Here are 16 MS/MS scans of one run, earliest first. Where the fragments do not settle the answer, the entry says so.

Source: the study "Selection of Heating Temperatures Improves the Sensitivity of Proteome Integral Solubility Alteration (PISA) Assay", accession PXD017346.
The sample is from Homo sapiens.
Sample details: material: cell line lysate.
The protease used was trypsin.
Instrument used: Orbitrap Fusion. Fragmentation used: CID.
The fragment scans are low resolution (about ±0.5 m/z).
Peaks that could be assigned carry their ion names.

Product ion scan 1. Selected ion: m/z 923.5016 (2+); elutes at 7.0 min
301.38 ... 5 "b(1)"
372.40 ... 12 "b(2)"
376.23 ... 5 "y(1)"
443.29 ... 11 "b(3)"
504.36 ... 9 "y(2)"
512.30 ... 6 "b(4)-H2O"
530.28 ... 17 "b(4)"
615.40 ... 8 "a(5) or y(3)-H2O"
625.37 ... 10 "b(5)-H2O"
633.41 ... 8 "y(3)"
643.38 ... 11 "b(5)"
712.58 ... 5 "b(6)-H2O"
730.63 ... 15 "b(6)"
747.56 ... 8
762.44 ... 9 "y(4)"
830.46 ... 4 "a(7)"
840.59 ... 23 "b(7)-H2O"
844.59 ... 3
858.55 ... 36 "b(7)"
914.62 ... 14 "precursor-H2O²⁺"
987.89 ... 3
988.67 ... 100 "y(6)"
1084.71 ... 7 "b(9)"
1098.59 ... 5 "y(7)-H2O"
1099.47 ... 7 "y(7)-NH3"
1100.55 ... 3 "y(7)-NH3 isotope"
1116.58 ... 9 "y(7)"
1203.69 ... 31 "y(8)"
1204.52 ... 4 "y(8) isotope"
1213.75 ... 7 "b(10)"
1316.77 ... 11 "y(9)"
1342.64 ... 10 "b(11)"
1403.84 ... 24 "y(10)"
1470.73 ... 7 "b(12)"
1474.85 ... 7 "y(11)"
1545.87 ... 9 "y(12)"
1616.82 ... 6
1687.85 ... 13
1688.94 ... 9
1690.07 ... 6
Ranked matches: {"(tmt)-AAASLSQPEEEQK(tmt)": "99%"}
PTMs: a TMT 6/10/11-plex tag on the N-terminus and a TMT 6/10/11-plex tag on K13
Order taken from the database: P8-E9

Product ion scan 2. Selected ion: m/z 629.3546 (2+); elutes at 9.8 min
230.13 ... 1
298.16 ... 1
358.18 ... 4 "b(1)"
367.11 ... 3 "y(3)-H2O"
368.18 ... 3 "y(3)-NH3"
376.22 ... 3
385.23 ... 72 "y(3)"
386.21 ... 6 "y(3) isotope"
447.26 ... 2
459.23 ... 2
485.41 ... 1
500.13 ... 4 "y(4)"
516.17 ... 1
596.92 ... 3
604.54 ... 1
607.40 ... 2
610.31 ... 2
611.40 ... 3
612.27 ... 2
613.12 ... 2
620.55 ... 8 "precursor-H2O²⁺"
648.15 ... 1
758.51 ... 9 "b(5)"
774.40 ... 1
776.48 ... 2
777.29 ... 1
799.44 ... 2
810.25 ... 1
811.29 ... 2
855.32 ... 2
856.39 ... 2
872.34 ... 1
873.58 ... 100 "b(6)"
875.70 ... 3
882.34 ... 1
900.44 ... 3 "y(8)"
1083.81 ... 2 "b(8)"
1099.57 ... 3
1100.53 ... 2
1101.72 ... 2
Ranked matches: {"(tmt)-QTGLEDPLR": "99%"}
PTMs: a TMT 6/10/11-plex tag on the N-terminus
Order taken from the database: T2-E5, P7-L8

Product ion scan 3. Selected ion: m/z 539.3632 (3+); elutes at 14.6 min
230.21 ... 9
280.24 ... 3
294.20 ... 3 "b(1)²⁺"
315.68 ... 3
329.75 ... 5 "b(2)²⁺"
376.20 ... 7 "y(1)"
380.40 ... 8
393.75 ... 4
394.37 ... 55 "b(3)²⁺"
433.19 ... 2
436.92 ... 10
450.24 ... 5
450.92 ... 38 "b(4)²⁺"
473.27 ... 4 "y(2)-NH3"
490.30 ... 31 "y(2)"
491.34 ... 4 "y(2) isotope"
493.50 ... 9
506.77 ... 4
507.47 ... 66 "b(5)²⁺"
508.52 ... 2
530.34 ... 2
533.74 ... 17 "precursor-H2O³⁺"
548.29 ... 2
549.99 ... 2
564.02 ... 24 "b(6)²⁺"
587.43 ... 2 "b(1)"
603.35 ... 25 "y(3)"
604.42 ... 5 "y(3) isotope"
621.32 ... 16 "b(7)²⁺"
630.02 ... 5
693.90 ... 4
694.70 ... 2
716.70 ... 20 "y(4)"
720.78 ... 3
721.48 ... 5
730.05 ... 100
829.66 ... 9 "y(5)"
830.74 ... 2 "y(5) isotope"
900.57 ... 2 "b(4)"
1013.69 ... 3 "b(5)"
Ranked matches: {"(tmt)-K(tmt)AEILINK(tmt)": "99%"}
PTMs: a TMT 6/10/11-plex tag on the N-terminus, a TMT 6/10/11-plex tag on K1 and a TMT 6/10/11-plex tag on K8
Order taken from the database: none

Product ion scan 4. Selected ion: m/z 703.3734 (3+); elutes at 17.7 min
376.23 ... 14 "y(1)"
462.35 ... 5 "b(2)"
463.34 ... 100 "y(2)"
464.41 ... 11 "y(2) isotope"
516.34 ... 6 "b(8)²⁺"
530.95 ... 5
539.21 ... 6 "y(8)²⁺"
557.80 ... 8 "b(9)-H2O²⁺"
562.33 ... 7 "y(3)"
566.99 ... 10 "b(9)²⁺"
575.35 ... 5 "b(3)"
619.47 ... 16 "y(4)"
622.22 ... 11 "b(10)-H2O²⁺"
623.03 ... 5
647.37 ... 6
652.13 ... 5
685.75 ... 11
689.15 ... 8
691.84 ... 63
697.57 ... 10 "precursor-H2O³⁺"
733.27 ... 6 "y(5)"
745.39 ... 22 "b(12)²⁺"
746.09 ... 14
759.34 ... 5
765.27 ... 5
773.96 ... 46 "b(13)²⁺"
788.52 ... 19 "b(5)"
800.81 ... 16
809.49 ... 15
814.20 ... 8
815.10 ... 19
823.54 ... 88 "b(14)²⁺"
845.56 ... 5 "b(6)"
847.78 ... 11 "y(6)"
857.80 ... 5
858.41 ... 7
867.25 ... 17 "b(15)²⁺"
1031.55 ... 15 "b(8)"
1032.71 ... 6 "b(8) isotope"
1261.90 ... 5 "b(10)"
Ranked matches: {"(tmt)-MTLNVGGETENNGVSK(tmt)": "99%"}
PTMs: a TMT 6/10/11-plex tag on the N-terminus and a TMT 6/10/11-plex tag on K16
Order taken from the database: M1-T2, N4-V5, G7-E8

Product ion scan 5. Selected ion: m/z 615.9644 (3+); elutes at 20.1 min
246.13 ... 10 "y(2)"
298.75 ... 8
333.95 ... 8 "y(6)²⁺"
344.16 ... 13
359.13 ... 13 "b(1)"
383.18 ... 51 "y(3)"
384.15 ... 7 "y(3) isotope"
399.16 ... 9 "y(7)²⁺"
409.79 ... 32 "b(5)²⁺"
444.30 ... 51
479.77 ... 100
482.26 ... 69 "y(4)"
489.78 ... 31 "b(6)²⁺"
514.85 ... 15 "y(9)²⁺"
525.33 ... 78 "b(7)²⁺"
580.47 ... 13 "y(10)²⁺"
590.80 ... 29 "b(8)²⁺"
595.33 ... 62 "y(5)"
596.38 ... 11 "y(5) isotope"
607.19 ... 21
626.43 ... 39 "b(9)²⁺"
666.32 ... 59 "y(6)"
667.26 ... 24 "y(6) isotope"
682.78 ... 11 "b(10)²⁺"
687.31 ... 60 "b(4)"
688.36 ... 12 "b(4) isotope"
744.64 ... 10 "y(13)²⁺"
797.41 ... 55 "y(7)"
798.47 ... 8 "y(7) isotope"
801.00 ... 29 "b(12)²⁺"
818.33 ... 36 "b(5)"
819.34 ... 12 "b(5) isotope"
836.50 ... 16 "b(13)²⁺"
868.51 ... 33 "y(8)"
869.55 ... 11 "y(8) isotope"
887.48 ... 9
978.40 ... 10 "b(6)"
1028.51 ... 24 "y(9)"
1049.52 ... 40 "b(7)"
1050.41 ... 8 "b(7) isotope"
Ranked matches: {"(tmt)-EPC(cam)AMC(cam)AMALVHAR": "99%"}
PTMs: a TMT 6/10/11-plex tag on the N-terminus, carbamidomethylation on C3 and carbamidomethylation on C6
Order taken from the database: P2-A4

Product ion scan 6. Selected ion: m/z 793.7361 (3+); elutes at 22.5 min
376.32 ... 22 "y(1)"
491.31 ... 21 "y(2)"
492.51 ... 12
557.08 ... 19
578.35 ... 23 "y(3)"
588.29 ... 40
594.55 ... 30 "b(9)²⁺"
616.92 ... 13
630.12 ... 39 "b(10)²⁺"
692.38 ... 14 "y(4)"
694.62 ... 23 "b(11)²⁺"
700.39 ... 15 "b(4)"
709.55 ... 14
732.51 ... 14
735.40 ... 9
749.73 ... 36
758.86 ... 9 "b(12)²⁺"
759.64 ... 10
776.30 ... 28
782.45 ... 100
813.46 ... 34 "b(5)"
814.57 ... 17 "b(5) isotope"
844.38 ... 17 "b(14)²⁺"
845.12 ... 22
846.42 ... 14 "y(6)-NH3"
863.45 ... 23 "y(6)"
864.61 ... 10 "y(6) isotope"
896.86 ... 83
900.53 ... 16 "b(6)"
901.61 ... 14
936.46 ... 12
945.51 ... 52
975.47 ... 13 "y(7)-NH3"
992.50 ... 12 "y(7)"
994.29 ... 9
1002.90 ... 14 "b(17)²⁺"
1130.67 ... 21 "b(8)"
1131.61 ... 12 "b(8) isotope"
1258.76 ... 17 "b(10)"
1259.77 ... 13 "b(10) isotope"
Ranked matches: {"(tmt)-LEEVLSTEGAEENGNSDK(tmt)": "99%"}
PTMs: a TMT 6/10/11-plex tag on the N-terminus and a TMT 6/10/11-plex tag on K18
Order taken from the database: L1-V4, T7-E8, N13-G14

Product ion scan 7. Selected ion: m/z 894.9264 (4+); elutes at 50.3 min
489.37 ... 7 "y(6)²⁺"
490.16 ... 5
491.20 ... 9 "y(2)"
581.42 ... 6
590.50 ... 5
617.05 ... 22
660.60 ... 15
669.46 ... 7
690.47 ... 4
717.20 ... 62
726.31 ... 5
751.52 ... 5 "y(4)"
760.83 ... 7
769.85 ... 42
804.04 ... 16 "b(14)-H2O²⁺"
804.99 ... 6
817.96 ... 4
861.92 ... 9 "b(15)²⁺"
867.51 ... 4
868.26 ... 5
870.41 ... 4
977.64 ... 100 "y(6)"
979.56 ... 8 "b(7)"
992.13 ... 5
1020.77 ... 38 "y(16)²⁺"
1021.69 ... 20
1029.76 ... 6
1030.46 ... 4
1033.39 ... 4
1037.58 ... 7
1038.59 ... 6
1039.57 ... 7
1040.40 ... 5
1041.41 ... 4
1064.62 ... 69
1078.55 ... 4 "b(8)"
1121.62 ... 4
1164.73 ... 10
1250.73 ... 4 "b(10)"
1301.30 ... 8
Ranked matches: {"(tmt)-DSMTVSEVTASISSPSEEDASEMPEFLDK(tmt)": "90%"}
PTMs: a TMT 6/10/11-plex tag on the N-terminus and a TMT 6/10/11-plex tag on K29
Order taken from the database: D1-E7, T9-A10, S11-S13, S14-P15, S16-M23, P24-E25, F26-L27, D28-K29

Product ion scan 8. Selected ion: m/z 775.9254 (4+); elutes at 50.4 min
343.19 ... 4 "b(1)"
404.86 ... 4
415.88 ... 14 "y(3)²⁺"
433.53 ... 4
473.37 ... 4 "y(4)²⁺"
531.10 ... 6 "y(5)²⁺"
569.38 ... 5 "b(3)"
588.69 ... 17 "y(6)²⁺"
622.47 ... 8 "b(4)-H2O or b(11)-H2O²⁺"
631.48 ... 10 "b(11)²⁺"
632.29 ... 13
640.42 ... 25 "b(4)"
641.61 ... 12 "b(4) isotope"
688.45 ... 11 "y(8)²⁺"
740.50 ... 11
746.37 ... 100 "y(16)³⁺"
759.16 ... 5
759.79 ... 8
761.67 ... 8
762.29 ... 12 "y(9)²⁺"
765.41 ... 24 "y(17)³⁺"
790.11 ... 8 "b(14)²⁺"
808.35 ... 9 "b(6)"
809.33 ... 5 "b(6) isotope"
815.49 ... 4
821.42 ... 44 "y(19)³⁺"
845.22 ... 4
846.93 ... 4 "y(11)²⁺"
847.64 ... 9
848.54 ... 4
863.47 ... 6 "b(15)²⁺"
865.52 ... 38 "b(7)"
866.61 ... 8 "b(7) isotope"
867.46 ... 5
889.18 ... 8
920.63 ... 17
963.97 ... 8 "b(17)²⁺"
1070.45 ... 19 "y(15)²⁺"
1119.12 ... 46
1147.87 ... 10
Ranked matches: {"(tmt)-IPEAPAGPPSDFGLFLSDDDPK(tmt)K(tmt)": "99%"}
PTMs: a TMT 6/10/11-plex tag on the N-terminus, a TMT 6/10/11-plex tag on K22 and a TMT 6/10/11-plex tag on K23
Order taken from the database: P2-E3, P5-A6, P9-D11, G13-L14, L16-S17, P21-K23

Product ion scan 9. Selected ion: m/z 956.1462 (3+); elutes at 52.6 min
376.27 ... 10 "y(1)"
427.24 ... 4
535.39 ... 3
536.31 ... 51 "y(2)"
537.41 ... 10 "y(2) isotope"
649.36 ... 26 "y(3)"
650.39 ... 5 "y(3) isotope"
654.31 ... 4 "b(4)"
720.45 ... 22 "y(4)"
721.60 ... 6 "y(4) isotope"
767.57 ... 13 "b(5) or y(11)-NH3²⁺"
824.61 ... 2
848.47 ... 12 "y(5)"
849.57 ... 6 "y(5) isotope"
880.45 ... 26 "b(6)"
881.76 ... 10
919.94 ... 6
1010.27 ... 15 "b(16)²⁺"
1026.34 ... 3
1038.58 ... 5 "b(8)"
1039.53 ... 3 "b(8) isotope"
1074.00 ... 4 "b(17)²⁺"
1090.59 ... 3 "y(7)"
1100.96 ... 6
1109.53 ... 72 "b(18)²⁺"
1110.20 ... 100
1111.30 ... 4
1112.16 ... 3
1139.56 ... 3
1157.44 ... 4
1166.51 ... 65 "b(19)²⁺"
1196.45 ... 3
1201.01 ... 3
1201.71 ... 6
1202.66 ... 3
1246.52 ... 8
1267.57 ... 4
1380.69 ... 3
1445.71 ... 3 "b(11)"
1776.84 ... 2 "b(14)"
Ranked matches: {"(tmt)-YGGFLLASYDEDSEELQAIC(cam)K(tmt)": "99%"}
PTMs: a TMT 6/10/11-plex tag on the N-terminus, carbamidomethylation on C20 and a TMT 6/10/11-plex tag on K21
Order taken from the database: Y1-F4, A7-S8, Y9-E11, D12-E14, E15-L16

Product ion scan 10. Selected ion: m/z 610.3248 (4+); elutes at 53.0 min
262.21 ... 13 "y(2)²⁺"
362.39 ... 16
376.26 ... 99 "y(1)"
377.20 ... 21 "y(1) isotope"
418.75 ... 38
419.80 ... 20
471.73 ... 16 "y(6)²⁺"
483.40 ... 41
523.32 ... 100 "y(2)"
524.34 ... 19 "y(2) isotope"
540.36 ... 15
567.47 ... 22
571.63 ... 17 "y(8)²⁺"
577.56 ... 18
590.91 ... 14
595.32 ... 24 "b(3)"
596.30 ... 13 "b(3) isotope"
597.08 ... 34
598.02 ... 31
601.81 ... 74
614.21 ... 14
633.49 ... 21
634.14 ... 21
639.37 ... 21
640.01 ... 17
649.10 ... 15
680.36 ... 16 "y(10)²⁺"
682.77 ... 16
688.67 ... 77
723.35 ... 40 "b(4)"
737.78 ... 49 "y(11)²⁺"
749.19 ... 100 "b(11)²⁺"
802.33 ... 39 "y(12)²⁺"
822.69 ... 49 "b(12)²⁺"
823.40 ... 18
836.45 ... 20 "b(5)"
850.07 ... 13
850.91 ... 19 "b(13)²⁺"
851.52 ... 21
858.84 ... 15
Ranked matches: {"(tmt)-TTYQIENFAQAFGSQFK(tmt)": "99%"}
PTMs: a TMT 6/10/11-plex tag on the N-terminus and a TMT 6/10/11-plex tag on K17
Order taken from the database: T1-Y3, F8-A9, Q10-A11, S14-Q15

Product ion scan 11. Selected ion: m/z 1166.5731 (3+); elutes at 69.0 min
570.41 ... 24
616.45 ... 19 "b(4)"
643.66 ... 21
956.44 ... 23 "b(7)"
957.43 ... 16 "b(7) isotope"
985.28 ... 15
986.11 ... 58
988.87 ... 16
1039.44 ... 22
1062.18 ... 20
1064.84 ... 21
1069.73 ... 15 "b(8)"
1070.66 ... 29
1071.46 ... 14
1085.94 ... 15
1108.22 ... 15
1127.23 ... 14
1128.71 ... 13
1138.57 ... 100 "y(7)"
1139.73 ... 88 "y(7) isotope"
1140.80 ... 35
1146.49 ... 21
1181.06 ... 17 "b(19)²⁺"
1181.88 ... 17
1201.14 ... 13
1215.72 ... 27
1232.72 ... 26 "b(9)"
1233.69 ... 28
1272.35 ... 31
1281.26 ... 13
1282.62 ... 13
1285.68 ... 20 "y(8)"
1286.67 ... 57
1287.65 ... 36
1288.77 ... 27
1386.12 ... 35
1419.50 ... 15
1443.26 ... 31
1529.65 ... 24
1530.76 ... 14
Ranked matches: {"(tmt)-TVGEPGWLYGSFQGNFGWFPC(cam)NYVEK(tmt)": "60%"}

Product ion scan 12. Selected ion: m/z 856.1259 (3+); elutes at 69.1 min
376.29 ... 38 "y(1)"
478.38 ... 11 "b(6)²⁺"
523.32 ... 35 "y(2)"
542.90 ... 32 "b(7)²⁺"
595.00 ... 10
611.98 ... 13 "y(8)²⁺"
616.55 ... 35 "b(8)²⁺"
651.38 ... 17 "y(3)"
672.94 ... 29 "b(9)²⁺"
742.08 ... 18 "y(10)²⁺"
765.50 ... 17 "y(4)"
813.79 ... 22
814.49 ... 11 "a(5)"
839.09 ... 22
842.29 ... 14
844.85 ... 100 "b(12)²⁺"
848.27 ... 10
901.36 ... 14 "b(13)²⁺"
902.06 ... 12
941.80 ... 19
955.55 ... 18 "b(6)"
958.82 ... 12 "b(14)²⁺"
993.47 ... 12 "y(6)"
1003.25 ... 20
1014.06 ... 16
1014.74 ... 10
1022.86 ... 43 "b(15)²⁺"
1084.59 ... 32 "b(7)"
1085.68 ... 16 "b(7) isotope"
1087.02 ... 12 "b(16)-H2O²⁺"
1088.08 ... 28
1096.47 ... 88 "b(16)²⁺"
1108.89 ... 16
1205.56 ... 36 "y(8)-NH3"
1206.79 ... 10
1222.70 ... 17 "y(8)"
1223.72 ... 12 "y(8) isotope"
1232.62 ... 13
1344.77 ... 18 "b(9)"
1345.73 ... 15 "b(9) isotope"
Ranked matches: {"(tmt)-LEQEILEFINDNNNQFK(tmt)": "99%"}
PTMs: a TMT 6/10/11-plex tag on the N-terminus and a TMT 6/10/11-plex tag on K17
Order taken from the database: L1-L6, N10-D11

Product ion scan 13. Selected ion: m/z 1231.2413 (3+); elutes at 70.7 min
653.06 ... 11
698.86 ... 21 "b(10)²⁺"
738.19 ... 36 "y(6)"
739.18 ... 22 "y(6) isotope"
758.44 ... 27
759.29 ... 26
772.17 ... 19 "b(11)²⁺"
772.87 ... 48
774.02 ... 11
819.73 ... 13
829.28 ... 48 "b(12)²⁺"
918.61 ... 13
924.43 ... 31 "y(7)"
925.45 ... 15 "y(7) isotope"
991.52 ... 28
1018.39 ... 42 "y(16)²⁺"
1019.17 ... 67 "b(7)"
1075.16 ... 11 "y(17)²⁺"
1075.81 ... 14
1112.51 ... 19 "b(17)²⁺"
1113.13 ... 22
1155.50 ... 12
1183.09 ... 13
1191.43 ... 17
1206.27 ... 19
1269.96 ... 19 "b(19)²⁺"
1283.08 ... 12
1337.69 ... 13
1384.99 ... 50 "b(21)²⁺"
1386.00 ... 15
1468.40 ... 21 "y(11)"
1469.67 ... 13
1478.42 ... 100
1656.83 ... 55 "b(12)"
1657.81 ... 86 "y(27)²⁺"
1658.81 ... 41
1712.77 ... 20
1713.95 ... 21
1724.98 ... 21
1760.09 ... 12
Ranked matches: {"(tmt)-FGFHTVTC(cam)C(cam)GFIPQVNEWQDDWPTFFAR": "90%"}
PTMs: a TMT 6/10/11-plex tag on the N-terminus, carbamidomethylation on C8 and carbamidomethylation on C9
Order taken from the database: G2-T7, C8-G10, P13-E17, W18-Q19, P23-R28

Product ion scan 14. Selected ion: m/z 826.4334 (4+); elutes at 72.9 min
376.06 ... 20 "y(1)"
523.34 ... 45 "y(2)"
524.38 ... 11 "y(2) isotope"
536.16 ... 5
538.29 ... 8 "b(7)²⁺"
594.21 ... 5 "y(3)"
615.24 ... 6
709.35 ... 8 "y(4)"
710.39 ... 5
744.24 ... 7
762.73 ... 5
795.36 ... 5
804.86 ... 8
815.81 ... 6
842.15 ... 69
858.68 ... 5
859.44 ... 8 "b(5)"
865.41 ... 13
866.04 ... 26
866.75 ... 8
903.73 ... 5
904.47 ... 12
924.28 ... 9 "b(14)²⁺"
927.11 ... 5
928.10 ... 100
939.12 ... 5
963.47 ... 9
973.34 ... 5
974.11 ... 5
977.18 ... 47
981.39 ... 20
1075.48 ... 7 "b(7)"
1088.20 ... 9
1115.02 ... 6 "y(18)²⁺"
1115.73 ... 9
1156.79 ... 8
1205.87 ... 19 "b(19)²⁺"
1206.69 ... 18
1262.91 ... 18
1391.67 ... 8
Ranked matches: {"(tmt)-QLLDC(cam)DTPSVDLEMIDVHVLADAFK(tmt)": "90%"}
PTMs: a TMT 6/10/11-plex tag on the N-terminus, carbamidomethylation on C5 and a TMT 6/10/11-plex tag on K25
Order taken from the database: Q1-C5, D6-T7, P8-M14, I15-V19, L20-A21

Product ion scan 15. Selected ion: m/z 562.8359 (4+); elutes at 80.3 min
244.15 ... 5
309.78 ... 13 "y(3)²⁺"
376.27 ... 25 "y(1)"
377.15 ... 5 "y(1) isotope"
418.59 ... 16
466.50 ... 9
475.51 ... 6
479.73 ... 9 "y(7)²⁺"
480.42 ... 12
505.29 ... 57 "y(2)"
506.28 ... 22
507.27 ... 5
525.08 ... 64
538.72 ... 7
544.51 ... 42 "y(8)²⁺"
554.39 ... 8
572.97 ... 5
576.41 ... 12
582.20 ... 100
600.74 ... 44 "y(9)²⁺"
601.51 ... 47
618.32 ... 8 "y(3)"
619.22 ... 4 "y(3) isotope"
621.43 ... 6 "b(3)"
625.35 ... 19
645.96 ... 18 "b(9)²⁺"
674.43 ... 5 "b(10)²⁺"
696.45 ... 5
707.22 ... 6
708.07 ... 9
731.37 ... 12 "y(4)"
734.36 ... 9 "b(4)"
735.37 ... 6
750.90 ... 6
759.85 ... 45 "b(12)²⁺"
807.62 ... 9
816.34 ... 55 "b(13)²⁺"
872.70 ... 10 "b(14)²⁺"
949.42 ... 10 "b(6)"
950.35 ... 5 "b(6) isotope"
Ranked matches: {"(tmt)-IYDITNVLEGIGLIEK(tmt)": "99%"}
PTMs: a TMT 6/10/11-plex tag on the N-terminus and a TMT 6/10/11-plex tag on K16
Order taken from the database: I1-D3, T5-N6, I11-G12

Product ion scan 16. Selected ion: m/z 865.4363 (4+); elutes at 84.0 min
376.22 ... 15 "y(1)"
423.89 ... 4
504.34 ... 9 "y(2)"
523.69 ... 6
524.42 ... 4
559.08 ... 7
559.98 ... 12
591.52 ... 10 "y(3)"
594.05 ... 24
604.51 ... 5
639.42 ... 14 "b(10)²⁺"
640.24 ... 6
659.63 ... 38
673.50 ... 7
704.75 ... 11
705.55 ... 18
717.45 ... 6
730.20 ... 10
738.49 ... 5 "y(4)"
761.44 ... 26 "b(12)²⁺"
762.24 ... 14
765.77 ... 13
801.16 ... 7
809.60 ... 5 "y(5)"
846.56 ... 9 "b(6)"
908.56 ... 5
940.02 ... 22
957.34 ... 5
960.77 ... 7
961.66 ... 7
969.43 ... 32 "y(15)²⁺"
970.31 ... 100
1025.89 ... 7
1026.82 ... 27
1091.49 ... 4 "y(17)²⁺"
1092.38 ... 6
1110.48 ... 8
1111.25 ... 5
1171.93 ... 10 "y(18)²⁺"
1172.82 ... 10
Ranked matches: {"(tmt)-EAMTAIAEAC(cam)MLPWTAEQVVSMAFSQK(tmt)": "90%"}
PTMs: a TMT 6/10/11-plex tag on the N-terminus, carbamidomethylation on C10 and a TMT 6/10/11-plex tag on K27
Order taken from the database: E1-I6, A7-A9, M11-L12, P13-M22